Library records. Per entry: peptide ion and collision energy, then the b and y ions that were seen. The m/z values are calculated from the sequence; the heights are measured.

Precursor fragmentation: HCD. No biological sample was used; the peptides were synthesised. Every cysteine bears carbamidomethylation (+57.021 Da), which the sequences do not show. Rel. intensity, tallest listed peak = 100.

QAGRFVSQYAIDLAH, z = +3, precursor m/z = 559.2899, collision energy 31
156.077 = 100 "y1"; 200.103 = 4 "b2"; 207.116 = 5 "b4++"; 227.114 = 33 "y2"; 228.116 = 2 "y4++"
284.658 = 4 "y5++"; 320.177 = 1 "y6++"; 330.185 = 2 "b6++"; 340.198 = 17 "y3"; 373.701 = 4 "b7++"
401.708 = 3 "y7++"; 437.730 = 6 "b8++"; 455.225 = 36 "y4"; 519.262 = 4 "b9++"; 554.780 = 2 "b10++"
560.294 = 2 "b5"; 568.309 = 43 "y5"; 639.346 = 41 "y6"; 659.362 = 6 "b6"; 710.373 = 1 "y12++"
738.883 = 10 "y13++"; 746.394 = 11 "b7"; 774.402 = 8 "y14++"; 802.409 = 21 "y7"; 874.453 = 16 "b8"
930.468 = 1 "y8"; 1017.500 = 2 "y9"; 1037.516 = 2 "b9"; 1108.553 = 2 "b10"

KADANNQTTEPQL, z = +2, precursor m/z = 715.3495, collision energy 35
132.102 = 2 "y1"; 260.160 = 16 "y2"; 307.648 = 2 "b6++"; 315.166 = 3 "b3"; 357.213 = 100 "y3"
371.678 = 2 "b7++"; 386.203 = 3 "b4"; 486.256 = 1 "y4"; 500.246 = 4 "b5"; 614.289 = 5 "b6"
742.348 = 7 "b7"; 843.396 = 5 "b8"; 944.443 = 5 "b9"; 1073.486 = 20 "b10"

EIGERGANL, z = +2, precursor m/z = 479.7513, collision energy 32
132.102 = 16 "y1"; 243.134 = 4 "b2"; 246.145 = 4 "y2"; 530.305 = 6 "y5"; 642.321 = 3 "b6"
659.347 = 4 "y6"; 713.358 = 4 "b7"; 716.369 = 100 "y7"; 827.401 = 8 "b8"

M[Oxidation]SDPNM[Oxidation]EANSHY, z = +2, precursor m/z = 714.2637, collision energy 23
235.075 = 51 "b2"; 319.140 = 6 "y2"; 350.102 = 67 "b3"; 406.172 = 8 "y3"; 447.154 = 2 "b4"
520.215 = 18 "y4"; 539.717 = 47 "y9++"; 561.197 = 4 "b5"; 591.252 = 17 "y5"; 597.230 = 32 "y10++"
623.727 = 18 "b11++"; 640.746 = 4 "y11++"; 708.233 = 8 "b6"; 720.295 = 16 "y6"; 837.275 = 7 "b7"
867.330 = 10 "y7"; 908.312 = 6 "b8"; 981.373 = 7 "y8"; 1022.355 = 5 "b9"; 1078.426 = 100 "y9"
1109.387 = 3 "b10"; 1193.453 = 26 "y10"; 1280.485 = 7 "y11"

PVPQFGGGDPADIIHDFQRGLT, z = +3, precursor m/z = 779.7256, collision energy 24
197.128 = 36 "b2"; 487.246 = 18 "y8++"; 600.330 = 9 "y10++"; 721.399 = 9 "y6"; 741.889 = 82 "y13++"
836.426 = 9 "y7"; 856.424 = 18 "y16++"; 884.934 = 64 "y17++"; 958.469 = 100 "y18++"; 973.485 = 27 "y8"
1071.024 = 91 "y20++"

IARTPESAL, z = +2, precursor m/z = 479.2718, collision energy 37
132.102 = 100 "y1"; 185.128 = 7 "b2"; 203.139 = 30 "y2"; 221.642 = 2 "b4++"; 270.169 = 6 "b5++"
290.171 = 1 "y3"; 334.690 = 5 "b6++"; 341.230 = 24 "b3"; 378.206 = 3 "b7++"; 442.277 = 24 "b4"
516.266 = 3 "y5"; 539.330 = 2 "b5"; 668.373 = 78 "b6"; 755.405 = 76 "b7"; 773.415 = 13 "y7"
826.442 = 41 "b8"; 844.452 = 23 "y8"

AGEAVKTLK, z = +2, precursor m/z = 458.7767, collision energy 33
129.066 = 60 "b2"; 147.113 = 65 "y1"; 245.173 = 2 "y4++"; 258.108 = 73 "b3"; 260.197 = 21 "y2"
294.708 = 3 "y5++"; 329.146 = 30 "b4"; 329.182 = 5 "b7++"; 330.226 = 27 "y6++"; 361.245 = 55 "y3"
394.747 = 14 "y7++"; 423.258 = 81 "y8++"; 428.214 = 8 "b5"; 489.340 = 66 "y4"; 556.309 = 3 "b6"
588.408 = 57 "y5"; 657.357 = 16 "b7"; 659.445 = 100 "y6"; 788.488 = 27 "y7"; 845.509 = 35 "y8"